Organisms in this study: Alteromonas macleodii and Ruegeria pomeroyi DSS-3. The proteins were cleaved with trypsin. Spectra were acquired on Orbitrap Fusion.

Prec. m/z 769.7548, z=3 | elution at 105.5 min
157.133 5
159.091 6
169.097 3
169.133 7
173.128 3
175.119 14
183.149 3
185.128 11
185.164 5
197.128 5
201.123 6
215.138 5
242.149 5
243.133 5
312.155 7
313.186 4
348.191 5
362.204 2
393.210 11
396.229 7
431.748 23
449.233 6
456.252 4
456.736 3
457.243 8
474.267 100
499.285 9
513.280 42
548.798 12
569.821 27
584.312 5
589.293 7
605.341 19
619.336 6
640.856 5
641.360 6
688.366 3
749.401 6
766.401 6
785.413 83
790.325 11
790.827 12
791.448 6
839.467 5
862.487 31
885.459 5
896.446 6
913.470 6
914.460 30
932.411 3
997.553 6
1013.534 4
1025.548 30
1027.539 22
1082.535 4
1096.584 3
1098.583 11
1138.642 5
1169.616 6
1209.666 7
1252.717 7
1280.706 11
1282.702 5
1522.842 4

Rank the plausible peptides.
IGPRPQAAAYLAALEPVDPTTR
Confidence: 99%

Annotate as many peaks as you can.
175.119	y1 +R
474.267	y4 +PTT
589.293	y5 +D
688.366	y6 +V
785.413	y7 +P
393.210	y7++
914.460	y8 +E
1027.539	y9 +L
1098.583	y10 +A
1169.616	y11 +A
1282.702	y12 +L
791.448	b8
396.229	b8++
862.487	b9 +A
431.748	b9++
1025.548	b10 +Y
513.280	b10++
1138.642	b11 +L
569.821	b11++
1209.666	b12 +A
605.341	b12++
1280.706	b13 +A
640.856	b13++
1522.842	b15 +LE
456.252	y4-H2O
457.243	y4-NH3
896.446	y8-H2O
885.459	y17-NH3++
997.553	a10
1252.717	a13
157.133	internal-LA-CO
169.133	internal-PV-CO
185.128	internal-LA
197.128	internal-PV
215.138	internal-LE-CO
243.133	internal-LE
312.155	internal-PVD
348.191	internal-AYL
641.360	b13++ 13C

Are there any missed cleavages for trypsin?
No, none.